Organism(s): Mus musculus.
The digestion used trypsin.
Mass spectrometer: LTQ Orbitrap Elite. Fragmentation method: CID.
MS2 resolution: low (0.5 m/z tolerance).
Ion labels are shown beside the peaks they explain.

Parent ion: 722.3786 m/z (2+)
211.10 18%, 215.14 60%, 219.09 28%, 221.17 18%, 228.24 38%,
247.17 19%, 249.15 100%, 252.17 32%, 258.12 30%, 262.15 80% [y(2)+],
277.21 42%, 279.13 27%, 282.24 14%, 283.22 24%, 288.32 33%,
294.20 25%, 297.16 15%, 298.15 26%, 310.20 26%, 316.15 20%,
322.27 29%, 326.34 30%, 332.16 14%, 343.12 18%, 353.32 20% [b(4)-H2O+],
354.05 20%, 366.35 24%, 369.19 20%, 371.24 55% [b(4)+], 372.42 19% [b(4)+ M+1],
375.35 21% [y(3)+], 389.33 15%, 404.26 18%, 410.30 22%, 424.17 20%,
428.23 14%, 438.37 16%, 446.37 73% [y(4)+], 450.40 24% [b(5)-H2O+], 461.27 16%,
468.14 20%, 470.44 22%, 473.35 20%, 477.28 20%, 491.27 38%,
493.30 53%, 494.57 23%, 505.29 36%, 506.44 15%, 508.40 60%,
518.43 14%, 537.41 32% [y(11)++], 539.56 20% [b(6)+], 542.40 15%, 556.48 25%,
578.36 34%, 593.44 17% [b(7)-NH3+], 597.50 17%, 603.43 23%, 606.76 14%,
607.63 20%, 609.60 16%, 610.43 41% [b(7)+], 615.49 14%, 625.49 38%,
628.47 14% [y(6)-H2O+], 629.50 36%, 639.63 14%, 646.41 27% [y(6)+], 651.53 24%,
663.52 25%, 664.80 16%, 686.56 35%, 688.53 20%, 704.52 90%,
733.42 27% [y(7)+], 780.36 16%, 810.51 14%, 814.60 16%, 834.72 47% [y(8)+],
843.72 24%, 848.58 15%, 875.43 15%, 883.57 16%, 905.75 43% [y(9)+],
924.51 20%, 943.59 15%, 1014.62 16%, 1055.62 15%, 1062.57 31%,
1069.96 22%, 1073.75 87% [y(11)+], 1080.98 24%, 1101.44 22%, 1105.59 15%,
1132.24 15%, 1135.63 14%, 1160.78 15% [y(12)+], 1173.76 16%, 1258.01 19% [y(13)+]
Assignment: N(deam)APSPAATSSLAISR, probability 95%
Calculated monoisotopic mass: 1442.7365 Da
Backbone bonds with an ion: 10 of 14
Source protein: L-2-hydroxyglutarate dehydrogenase, mitochondrial (L2hgdh, Q91YP0)
Residues: 438-452
Precursor neutral mass: 1442.743 Da
Residues whose order the peaks leave open: N1-A2, P5-A6, S10-L11, S14-R15